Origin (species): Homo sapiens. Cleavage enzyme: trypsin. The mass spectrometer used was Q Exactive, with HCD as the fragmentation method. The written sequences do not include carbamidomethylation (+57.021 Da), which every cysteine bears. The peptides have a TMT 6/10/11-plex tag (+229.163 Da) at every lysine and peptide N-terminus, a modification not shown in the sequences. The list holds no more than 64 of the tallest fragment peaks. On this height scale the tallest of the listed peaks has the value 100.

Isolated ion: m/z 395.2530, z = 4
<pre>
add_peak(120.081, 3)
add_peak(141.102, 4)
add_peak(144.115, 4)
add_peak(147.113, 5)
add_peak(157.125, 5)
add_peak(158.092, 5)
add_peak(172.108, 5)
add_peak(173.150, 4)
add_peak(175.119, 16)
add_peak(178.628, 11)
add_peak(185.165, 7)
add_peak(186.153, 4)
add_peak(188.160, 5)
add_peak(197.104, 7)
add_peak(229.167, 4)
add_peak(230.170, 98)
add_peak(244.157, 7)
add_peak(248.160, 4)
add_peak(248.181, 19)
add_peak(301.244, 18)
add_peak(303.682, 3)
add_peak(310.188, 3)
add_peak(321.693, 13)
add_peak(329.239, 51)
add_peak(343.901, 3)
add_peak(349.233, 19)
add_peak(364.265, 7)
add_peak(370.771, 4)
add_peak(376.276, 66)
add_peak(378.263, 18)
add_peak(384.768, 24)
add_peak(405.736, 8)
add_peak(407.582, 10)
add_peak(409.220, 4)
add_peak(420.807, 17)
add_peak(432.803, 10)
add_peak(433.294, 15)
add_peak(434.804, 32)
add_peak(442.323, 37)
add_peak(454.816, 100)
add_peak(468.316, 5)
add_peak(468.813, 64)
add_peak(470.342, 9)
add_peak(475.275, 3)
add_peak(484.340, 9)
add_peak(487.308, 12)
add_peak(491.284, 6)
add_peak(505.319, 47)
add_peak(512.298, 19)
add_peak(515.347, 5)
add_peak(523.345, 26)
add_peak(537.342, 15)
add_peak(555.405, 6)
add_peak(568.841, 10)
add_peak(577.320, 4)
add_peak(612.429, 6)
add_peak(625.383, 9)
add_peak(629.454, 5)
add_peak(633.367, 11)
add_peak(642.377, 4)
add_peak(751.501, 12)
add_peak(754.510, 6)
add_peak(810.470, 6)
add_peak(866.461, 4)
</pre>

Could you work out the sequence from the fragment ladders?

At charge 4+, a precursor m/z of 395.2530 gives a neutral mass of 1576.983 Da.

The y series is read from the C-terminus and starts from water plus a proton (19.018):
y1 376.276: +357.258 = K(+229.16)
y2 505.319: +129.043 = E
y3 642.377: +137.058 = H
y5 810.470: +168.093 = a mass that would fit A + P
Delta mass, final y ion to intact peptide (MH+): 767.52 = unidentified residues

b series, read from the N-terminus, beginning at a proton (1.007):
b1 329.239: +328.232 = V with the terminal +229.16
b2 442.323: +113.084 = L/I
b3 555.405: +113.082 = L/I
b4 612.429: +57.024 = G

Between the cleavages of b 612.429 and y 810.470, by the precursor mass: 156.10 = R

Partial sequence: VLLGR<168.093>HEK. Mass does not tell L from I, so L stands for either.

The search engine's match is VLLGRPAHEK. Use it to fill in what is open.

PA weighs 168.090, for the gap of 168.093.
Peptide mass: 1576.982 Da (calculated).

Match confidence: firm
Marked peaks: 230.170 is tag ion, 244.157 is y2-H2O++, 301.244 is a1, 321.693 is y3++, 329.239 is b1, 376.276 is y1, 384.768 is b5++, 405.736 is y5++, 433.294 is b6++, 442.323 is b2, 468.813 is b7++, 475.275 is y6-NH3++, 487.308 is y2-H2O, 505.319 is y2, 512.298 is y7++, 537.342 is b8++, 555.405 is b3, 568.841 is y8++, 612.429 is b4, 625.383 is y9++, 642.377 is y3, 751.501 is b5-NH3, 810.470 is y5